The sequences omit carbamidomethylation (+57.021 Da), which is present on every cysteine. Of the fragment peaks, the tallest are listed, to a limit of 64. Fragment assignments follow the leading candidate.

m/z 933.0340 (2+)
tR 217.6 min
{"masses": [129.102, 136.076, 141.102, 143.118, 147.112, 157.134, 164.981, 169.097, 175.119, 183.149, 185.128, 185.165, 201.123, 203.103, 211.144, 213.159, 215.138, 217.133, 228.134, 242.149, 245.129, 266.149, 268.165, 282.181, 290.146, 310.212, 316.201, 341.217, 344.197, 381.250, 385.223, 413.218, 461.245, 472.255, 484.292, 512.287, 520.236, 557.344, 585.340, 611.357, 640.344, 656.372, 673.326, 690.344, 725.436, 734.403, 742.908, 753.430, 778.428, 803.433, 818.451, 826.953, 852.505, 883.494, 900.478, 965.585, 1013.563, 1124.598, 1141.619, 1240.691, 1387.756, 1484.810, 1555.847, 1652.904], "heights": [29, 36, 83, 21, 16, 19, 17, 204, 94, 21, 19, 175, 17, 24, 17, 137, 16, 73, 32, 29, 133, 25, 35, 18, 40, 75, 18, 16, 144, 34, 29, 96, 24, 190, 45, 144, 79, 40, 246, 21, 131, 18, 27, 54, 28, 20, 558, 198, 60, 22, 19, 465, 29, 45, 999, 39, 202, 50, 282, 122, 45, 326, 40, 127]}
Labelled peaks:
141.102 int PA-CO
169.097 int PA
175.119 y1
183.149 int IP-CO
185.165 a2
211.144 int IP
213.159 b2
215.138 int IT
217.133 int PF-CO
228.134 int VQ
242.149 int QI
245.129 int PF
266.149 int PAP
268.165 int PLG
282.181 int IPA
290.146 y2
310.212 b3
341.217 int VQI
344.197 int PFV
381.250 b4
413.218 int PAPF
472.255 int PFVQ
512.287 int PAPFV
520.236 y4
585.340 int PFVQI
640.344 int PAPFVQ
690.344 y6
742.908 y13++
778.428 y14++
803.433 y7
826.953 y15++
852.505 b8
883.494 y16++
900.478 y8
965.585 b9
1013.563 y9
1124.598 y10-NH3
1141.619 y10
1240.691 y11
1387.756 y12
1484.810 y13
1555.847 y14
1652.904 y15
Likeliest peptide: VIPAPFVQIPLGITEDR, 0.99
Calculated monoisotopic mass: 1864.0458 Da
Error: +4.1 ppm
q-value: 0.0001

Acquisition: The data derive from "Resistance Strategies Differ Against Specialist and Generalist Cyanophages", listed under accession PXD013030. The proteins were cleaved with trypsin. Data were collected with HCD fragmentation on Q Exactive.